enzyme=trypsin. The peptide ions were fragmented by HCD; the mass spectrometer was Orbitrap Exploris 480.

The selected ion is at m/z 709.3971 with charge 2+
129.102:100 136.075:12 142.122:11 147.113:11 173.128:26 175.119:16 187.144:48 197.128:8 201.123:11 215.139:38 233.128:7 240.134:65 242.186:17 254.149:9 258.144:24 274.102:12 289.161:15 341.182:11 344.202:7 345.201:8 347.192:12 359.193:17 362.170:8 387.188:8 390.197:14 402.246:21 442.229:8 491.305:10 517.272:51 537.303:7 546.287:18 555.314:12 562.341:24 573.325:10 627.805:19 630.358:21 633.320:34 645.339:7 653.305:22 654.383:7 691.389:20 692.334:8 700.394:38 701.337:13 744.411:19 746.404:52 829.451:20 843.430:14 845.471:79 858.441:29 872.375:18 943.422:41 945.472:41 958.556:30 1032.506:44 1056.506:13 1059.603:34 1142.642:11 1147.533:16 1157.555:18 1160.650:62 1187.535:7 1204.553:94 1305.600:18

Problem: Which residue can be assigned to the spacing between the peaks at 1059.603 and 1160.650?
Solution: The match is threonine (T): gap 101.047, residue mass 101.048.

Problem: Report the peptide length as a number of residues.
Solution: 13 residues in total.

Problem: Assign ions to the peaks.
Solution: 129.102 y1-H2O; 147.113 y1; 240.134 b2-H2O; 258.144 b2; 341.182 b3-H2O; 359.193 b3; 390.197 y3; 442.229 b4-H2O; 546.287 y5; 555.314 b5-H2O; 573.325 b5; 633.320 y6; 654.383 b6-H2O; 700.394 parent-H2O++; 746.404 y7; 845.471 y8; 958.556 y9; 1059.603 y10; 1142.642 b11; 1160.650 y11

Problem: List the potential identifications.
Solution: EKTTIVLSGVNEK
Probability correct: 99%
Not ruled out: none

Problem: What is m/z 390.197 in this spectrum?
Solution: The signal at m/z 390.197 is annotated y3: the last 3 residues (NEK), charge 1+.